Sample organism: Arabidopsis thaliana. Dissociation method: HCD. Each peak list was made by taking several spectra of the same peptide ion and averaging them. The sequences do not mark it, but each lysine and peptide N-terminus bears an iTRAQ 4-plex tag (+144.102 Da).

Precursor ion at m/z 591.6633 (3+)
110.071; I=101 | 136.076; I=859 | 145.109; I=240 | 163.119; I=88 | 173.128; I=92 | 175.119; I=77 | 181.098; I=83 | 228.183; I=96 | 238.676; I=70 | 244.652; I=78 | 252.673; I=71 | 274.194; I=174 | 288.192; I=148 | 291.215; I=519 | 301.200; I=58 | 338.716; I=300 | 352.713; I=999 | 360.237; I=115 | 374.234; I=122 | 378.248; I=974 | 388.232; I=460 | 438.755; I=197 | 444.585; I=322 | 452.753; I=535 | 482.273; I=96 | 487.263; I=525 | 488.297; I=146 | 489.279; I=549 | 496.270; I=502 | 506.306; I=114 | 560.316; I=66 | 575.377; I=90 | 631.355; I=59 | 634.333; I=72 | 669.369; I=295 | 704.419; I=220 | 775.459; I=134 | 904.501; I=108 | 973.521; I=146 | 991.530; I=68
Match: SKAEAESLYQSK - 0.99
Mods: only the fixed ones
Monoisotopic mass: 1771.9681 Da
Bond coverage: 10 of 11
Ion assignments:
- 352.713: b4²⁺
- 378.248: y2
- 136.076: immonium Y
- 489.279: y3-NH3
- 452.753: b6²⁺
- 487.263: b7-H2O²⁺
- 291.215: y1
- 496.270: b7²⁺
- 388.232: b5²⁺
- 669.369: y4
- 145.109: intact tag
- 704.419: b4
- 288.192: b3²⁺
- 488.297: y3-H2O
- 973.521: b7-H2O
- 775.459: b5
- 360.237: y2-H2O
- 506.306: y3
- 904.501: b6
- 575.377: b3
- 244.652: y3-H2O²⁺
- 252.673: b2²⁺
- 991.530: b7